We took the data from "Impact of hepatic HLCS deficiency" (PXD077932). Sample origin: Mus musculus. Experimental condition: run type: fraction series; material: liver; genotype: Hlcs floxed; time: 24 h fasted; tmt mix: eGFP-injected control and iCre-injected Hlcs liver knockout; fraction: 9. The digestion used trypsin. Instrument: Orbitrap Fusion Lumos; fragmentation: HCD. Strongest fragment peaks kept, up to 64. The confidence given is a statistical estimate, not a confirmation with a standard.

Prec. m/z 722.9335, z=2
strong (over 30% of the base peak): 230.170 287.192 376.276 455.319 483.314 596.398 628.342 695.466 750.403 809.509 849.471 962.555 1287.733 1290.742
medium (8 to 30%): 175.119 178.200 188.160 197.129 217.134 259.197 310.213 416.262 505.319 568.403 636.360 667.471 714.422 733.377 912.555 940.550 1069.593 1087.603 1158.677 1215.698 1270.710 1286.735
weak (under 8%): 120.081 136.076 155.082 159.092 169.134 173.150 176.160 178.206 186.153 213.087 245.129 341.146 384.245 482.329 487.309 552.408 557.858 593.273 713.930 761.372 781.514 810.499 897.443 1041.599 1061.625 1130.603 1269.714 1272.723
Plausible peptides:
#1 (tmt)-GPVLVNMEK(tmt) (firm)
Theoretical neutral mass: 1443.8525 Da; Precursor error: -0.0 ppm; Intensity explained: 70%; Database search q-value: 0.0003; Protein: von Willebrand factor A domain-containing protein 8 (Vwa8, Q8CC88); Organism: Mus musculus; Precursor neutral mass: 1443.852 Da; Order not shown by the fragments: none
Assigned peaks:
169.134	int PV-CO
197.129	int PV
230.170	cleaved tag
259.197	a1
287.192	b1
310.213	int PVL
376.276	y1
384.245	b2
455.319	a3
483.314	b3
487.309	y2-H2O
505.319	y2
568.403	a4
596.398	b4
636.360	y3
667.471	a5
695.466	b5
713.930	precursor-H2O++
714.422	precursor-NH3++
733.377	y4-NH3
750.403	y4
781.514	a6
809.509	b6
849.471	y5
912.555	a7
940.550	b7
962.555	y6
1041.599	a8
1061.625	y7
1069.593	b8
1158.677	y8